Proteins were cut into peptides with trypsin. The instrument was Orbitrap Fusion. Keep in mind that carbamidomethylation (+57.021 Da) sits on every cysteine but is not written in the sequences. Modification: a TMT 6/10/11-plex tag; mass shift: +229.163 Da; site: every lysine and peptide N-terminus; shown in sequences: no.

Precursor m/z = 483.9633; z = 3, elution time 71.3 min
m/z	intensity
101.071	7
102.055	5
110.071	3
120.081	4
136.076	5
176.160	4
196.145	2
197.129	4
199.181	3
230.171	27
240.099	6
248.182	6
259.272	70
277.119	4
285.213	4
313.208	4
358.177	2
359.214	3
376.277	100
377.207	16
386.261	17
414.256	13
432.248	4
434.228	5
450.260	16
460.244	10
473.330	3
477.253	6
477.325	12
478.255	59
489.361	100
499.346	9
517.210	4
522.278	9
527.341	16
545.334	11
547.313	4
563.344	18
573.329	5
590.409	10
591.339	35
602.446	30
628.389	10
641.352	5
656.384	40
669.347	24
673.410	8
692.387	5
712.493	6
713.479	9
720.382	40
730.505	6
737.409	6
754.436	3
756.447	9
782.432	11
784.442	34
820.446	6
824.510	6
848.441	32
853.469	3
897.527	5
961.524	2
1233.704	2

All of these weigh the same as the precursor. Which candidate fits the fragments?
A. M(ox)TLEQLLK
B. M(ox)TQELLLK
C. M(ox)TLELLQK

Choice A (M(ox)TLEQLLK). b and y ions matched in the spectrum: 10 for A, 7 for B and 6 for C.

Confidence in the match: 99%
Marked peaks: 376.277 [y1], 489.361 [y2], 602.446 [y3], 730.505 [y4], 377.207 [b1], 478.255 [b2], 591.339 [b3], 720.382 [b4], 848.441 [b5], 961.524 [b6], 712.493 [y4-H2O], 713.479 [y4-NH3], 414.256 [b2-CH4SO], 460.244 [b2-H2O], 527.341 [b3-CH4SO], 573.329 [b3-H2O], 656.384 [b4-CH4SO], 784.442 [b5-CH4SO], 897.527 [b6-CH4SO], 450.260 [a2], 563.344 [a3], 692.387 [a4], 820.446 [a5], 101.071 [Imm-Q], 102.055 [Imm-E], 230.171 [intact tag]